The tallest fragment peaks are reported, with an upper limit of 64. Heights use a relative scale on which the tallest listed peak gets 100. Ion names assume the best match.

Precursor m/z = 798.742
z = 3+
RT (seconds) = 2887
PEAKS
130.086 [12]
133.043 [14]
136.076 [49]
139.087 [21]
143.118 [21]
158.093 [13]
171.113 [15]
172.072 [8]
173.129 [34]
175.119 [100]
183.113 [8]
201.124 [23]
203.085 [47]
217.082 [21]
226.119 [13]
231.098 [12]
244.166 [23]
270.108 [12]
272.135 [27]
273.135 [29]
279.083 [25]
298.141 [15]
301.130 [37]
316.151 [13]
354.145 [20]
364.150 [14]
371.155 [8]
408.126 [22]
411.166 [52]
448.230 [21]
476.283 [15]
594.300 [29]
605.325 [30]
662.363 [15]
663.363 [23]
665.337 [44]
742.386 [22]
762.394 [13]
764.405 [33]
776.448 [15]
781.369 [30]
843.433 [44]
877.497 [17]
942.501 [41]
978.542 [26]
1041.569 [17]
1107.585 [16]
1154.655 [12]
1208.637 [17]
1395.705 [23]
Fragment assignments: 175.119 is y1 +R | 476.283 is y4 +STI | 605.325 is y5 +E | 742.386 is y6 +H | 843.433 is y7 +T | 942.501 is y8 +V | 1041.569 is y9 +V | 1154.655 is y10 +L | 279.083 is b2 +M(+15.99)M | 408.126 is b3 +E | 158.093 is y1-NH3 | 364.150 is YEA internal | 136.076 is imm. Y
Best candidate: M(+15.99)MEEIVKYEALVVTHESTIR
Assignment confidence: 60%
Next best: MM(+15.99)EEIVKYEALVVTHESTIR [40%]
Observed mass: 2393.204 Da

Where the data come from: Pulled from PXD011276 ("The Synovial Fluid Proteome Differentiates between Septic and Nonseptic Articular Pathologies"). Organism of origin: Equus caballus. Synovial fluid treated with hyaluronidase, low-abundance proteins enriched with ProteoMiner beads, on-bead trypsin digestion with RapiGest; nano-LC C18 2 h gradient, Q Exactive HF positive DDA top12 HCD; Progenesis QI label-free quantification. The sample: material: synovial fluid; health: osteochondrosis; extract: ProteoMiner low-abundance protein enrichment, on-bead tryptic digest. The proteins were cleaved with trypsin.